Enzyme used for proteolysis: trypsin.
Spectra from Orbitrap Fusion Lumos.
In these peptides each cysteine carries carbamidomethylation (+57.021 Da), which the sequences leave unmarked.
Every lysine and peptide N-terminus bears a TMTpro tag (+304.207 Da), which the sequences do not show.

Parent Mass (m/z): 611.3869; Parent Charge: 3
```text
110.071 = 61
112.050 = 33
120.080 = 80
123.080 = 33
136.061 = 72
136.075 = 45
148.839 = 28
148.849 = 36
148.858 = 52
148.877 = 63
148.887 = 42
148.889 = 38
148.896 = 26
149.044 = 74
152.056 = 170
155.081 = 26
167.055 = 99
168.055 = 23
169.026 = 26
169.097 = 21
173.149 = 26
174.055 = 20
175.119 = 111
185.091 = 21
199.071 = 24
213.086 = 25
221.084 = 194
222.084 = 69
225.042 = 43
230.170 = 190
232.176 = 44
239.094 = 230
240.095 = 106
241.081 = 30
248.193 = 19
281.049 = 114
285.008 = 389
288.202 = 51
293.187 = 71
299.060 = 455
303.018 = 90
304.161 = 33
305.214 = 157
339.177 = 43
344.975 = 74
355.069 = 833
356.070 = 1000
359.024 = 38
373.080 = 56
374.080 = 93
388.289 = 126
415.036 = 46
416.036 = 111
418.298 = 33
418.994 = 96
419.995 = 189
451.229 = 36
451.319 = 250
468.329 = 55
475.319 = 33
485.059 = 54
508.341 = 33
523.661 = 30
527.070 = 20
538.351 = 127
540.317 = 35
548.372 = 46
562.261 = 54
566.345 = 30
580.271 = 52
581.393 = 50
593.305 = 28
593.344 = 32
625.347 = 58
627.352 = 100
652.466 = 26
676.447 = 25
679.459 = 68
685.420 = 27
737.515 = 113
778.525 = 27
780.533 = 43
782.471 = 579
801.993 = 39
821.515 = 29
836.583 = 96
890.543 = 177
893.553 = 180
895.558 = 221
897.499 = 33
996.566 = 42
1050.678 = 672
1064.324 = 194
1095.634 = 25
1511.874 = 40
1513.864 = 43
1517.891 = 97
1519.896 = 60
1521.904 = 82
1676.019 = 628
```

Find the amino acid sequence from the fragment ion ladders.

The precursor's neutral mass is 1831.139 Da, given m/z 611.3869 and charge 3+.

Series: y; read from: C-terminus; start: water plus a proton (19.018):
y1 451.319: +432.301 = K(+304.21)
y2 538.351: +87.032 = S
y3 685.420: +147.069 = F
y4 782.471: +97.051 = P
y5 897.499: +115.028 = D
y6 996.566: +99.067 = V
y7 1095.634: +99.068 = V
Difference between MH+ and the last y ion: 736.51 = K(+304.21) with the terminal +304.21

b series, reading in from the N-terminus, initial value a proton (1.007):
b1 737.515: +736.508 = K(+304.21) with the terminal +304.21
b2 836.583: +99.068 = V
b4 1050.678: +214.095 = a mass that would fit D + V

Sequence matched: KVVDPFSK (theoretical mass 1831.139 Da).

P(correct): 0.99
Annotation:
imm F: 120.080
cleaved tag: 305.214
y1: 451.319
b3++: 468.329
y2: 538.351
y3: 685.420
b1: 737.515
y4: 782.471
b2: 836.583
y5: 897.499
y6: 996.566
b4: 1050.678
y7: 1095.634